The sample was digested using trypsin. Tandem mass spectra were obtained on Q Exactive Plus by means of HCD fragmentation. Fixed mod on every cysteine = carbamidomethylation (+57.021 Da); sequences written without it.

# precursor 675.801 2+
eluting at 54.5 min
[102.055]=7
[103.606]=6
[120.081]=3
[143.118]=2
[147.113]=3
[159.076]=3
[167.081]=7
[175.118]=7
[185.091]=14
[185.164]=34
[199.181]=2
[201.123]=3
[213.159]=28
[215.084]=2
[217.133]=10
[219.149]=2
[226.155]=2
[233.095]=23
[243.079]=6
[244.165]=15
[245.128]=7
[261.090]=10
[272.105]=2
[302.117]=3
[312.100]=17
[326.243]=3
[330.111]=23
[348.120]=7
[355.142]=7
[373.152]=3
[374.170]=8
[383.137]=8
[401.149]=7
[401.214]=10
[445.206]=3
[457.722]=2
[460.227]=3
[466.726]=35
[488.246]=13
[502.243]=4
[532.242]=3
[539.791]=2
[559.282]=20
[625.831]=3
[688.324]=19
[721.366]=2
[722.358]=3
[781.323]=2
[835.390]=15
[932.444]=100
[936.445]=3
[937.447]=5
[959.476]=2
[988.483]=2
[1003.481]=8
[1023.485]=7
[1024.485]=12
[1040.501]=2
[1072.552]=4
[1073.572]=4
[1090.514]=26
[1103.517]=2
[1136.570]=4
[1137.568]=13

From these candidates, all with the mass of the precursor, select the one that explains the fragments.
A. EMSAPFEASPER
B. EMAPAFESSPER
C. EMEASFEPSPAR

A: EMSAPFEASPER. For the b and y ions, the match counts are 13 for A, 5 for B and 3 for C.

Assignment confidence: 0.99
Peak labels: 102.06 (a(1)); 120.08 (imm. F); 159.08 (int. SA); 167.08 (int. SP-H2O); 175.12 (y(1)); 185.09 (int. SP); 217.13 (int. PF-CO); 233.10 (a(2)); 243.08 (b(2)-H2O); 245.13 (int. PF); 261.09 (b(2)); 330.11 (b(3)-H2O); 348.12 (b(3)); 374.17 (int. PFE); 401.15 (b(4)-H2O); 401.21 (y(3)); 445.21 (int. APFE); 457.72 (y(8)-H2O++); 466.73 (y(8)++); 488.25 (y(4)); 502.24 (y(9)++); 532.24 (int. PFEAS); 559.28 (y(5)); 688.32 (y(6)); 835.39 (y(7)); 932.44 (y(8)); 1003.48 (y(9)); 1090.51 (y(10))